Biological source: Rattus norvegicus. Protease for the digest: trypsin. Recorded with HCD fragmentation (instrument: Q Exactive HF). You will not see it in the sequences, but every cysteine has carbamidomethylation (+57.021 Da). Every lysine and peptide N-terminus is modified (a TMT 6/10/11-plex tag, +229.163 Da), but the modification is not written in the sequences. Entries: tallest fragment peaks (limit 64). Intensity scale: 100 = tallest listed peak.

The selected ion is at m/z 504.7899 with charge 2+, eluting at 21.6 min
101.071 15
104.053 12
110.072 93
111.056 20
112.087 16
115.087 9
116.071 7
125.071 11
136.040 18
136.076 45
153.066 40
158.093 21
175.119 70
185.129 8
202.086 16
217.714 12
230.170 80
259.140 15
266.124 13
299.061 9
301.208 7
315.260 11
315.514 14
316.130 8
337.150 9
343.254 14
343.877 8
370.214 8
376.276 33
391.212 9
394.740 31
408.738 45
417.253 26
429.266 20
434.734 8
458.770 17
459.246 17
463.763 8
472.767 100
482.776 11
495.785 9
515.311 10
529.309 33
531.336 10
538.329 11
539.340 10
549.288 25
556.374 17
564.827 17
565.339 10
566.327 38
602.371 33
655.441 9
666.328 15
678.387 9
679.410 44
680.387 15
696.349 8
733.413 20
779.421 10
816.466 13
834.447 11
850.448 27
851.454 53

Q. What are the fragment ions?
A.
m/z 104.053: M immonium
m/z 112.087: R-NH3 immonium
m/z 158.093: y1-NH3
m/z 175.119: y1
m/z 230.170: whole tag
m/z 259.140: y2-NH3
m/z 315.260: a1
m/z 343.254: b1
m/z 495.785: prec-H2O²⁺
m/z 531.336: b3
m/z 602.371: b4
m/z 666.328: y6
m/z 733.413: b5

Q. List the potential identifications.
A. {"LTSAMTR": 0.95}

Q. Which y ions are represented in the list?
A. y1 and y6.

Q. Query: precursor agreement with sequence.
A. The error is +1.6 ppm, given a calculated m/z of 504.7891.

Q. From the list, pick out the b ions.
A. b1, b3, b4 and b5.